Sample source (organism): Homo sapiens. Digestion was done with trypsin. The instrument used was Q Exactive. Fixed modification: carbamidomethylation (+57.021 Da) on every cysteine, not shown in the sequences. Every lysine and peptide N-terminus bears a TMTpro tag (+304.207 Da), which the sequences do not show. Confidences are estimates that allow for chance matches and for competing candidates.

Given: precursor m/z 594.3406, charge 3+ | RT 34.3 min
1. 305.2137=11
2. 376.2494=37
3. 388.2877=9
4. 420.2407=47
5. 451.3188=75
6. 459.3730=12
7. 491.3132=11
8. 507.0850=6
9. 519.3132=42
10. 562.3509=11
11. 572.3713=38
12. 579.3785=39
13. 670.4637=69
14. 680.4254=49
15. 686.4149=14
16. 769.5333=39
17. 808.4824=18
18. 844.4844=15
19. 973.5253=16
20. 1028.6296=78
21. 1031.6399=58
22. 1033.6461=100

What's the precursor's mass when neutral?
1780.000 Da; that is (m/z − 1.00728) times 3.

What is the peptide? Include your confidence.
APVNGTEQTQK [0.99]

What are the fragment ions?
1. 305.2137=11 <tag ion>
2. 376.2494=37 <b1>
3. 388.2877=9 <?>
4. 420.2407=47 <?>
5. 451.3188=75 <y1>
6. 459.3730=12 <?>
7. 491.3132=11 <?>
8. 507.0850=6 <?>
9. 519.3132=42 <?>
10. 562.3509=11 <y2-NH3>
11. 572.3713=38 <b3>
12. 579.3785=39 <y2>
13. 670.4637=69 <?>
14. 680.4254=49 <y3>
15. 686.4149=14 <b4>
16. 769.5333=39 <?>
17. 808.4824=18 <y4>
18. 844.4844=15 <b6>
19. 973.5253=16 <b7>
20. 1028.6296=78 <?>
21. 1031.6399=58 <?>
22. 1033.6461=100 <?>

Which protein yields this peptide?
Tight junction protein 1 (TJP1, Q07157), residues 1508 to 1518.

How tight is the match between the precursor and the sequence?
Error in ppm: +1.3 (calculated m/z 594.3398).

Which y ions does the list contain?
y1, y2, y3 and y4.

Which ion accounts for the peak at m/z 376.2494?
m/z 376.2494 is assigned as b1, that is, the first residue (A), charge 1+.